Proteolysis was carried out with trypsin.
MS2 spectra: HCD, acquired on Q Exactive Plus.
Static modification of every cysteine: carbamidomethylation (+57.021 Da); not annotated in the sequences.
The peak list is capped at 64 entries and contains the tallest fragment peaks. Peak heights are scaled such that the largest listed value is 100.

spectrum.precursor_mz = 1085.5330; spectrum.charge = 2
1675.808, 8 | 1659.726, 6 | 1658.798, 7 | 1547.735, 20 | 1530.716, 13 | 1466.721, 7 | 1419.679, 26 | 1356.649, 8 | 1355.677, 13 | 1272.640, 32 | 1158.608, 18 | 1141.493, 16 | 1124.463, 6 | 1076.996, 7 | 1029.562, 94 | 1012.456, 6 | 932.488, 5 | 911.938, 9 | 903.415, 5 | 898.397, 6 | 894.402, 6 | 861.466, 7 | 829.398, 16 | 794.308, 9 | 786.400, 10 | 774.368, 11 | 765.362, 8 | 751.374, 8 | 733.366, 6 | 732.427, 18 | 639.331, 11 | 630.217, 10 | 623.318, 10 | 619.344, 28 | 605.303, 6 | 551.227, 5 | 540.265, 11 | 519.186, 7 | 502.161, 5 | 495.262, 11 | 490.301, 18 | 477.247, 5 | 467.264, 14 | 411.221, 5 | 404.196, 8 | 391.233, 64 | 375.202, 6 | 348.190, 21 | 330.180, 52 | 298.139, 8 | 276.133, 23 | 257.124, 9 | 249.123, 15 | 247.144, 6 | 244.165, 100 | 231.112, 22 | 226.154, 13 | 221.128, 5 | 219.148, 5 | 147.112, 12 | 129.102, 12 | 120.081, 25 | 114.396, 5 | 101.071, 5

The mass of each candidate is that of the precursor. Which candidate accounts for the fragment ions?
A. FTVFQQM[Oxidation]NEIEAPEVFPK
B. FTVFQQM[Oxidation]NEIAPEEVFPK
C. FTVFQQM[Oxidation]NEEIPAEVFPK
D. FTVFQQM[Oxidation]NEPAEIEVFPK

It is D, FTVFQQM[Oxidation]NEPAEIEVFPK.

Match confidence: 0.99
Peak labels: y(1)+ (147.11); y(2)+ (244.17); y(3)+ (391.23); y(4)+ (490.30); y(5)+ (619.34); y(6)+ (732.43); y(7)+ (861.47); y(9)+ (1029.56); y(10)+ (1158.61); y(11)+ (1272.64); y(12)+ (1419.68); y(13)+ (1547.74); y(13)++ (774.37); y(14)+ (1675.81); y(15)++ (911.94); b(2)+ (249.12); b(3)+ (348.19); b(4)+ (495.26); b(5)+ (623.32); b(6)+ (751.37); b(7)+ (898.40); b(8)+ (1012.46); b(9)+ (1141.49); y(1)-H2O+ (129.10); y(2)-H2O+ (226.15); y(12)-CH4SO+ (1355.68); y(13)-NH3+ (1530.72); y(13)-H2O++ (765.36); y(14)-H2O++ (829.40); y(15)-NH3++ (903.42); b(2)-H2O+ (231.11); b(3)-H2O+ (330.18); b(4)-H2O+ (477.25); b(5)-H2O+ (605.30); b(6)-H2O+ (733.37); b(9)-NH3+ (1124.46); a(2)+ (221.13); a(4)+ (467.26); int VF-CO (219.15); int VF (247.14); int QQ (257.12); int FQ (276.13); int EPA (298.14); int VFQ (375.20); int PAEI (411.22); int QM[Oxidation]NE (519.19); int PAEIE (540.27); int FQQM[Oxidation] (551.23); int PAEIEV (639.33); Q immonium (101.07); F immonium (120.08)